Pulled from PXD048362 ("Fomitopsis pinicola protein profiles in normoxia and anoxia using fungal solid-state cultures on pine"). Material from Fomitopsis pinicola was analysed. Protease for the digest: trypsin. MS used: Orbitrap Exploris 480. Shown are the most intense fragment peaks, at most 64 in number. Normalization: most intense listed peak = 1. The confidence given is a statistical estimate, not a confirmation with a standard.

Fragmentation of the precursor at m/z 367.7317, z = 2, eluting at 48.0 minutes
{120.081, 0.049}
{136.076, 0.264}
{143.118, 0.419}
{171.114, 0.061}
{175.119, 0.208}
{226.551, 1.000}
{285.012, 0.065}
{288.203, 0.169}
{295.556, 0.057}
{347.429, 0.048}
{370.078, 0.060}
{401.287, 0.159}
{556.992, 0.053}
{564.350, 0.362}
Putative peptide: AVKAAFK
Confidence in the match: 0.60
Next best: none found
Assignments:
mz,ion
564.35,y5
171.11,b2
143.12,a2
120.08,immonium F